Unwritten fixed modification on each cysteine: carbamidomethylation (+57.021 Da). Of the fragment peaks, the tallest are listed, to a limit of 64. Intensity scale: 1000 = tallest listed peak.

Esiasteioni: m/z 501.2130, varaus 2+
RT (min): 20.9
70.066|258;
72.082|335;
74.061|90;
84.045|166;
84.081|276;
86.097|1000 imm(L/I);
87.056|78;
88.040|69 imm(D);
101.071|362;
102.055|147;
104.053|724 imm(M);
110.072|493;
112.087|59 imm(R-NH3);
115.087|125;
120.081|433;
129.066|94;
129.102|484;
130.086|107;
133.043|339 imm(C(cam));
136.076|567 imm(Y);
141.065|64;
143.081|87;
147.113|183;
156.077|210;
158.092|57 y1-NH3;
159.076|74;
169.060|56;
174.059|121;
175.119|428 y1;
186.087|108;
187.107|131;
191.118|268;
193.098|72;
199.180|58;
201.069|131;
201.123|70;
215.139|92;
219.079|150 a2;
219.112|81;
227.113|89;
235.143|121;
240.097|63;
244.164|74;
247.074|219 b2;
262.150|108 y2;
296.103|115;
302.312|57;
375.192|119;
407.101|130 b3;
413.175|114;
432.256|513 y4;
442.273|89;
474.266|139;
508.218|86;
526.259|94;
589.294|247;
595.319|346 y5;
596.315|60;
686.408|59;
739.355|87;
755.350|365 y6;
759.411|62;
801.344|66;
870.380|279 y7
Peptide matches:
1) MDCYGISR - 99%
Chemical formula: C40H64N12O14S2; Mass error: +0.8 ppm; Cleavages seen: 6 of 7; Source protein: Nucleolar protein 56 (QR46_0315, A0A132NZV7); Location: 385-392; Protein's organism: Giardia duodenalis; Order taken from the database: G5-I6

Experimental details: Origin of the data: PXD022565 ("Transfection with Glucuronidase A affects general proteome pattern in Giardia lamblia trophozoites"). The sample under study is from Giardia duodenalis assemblage B. The sample: strain: WBC6; material: trophozoites; genotype: wild type (untransfected); medium: modified TYI-S-33. The proteins had been digested by trypsin. Acquired on Q Exactive HF with HCD.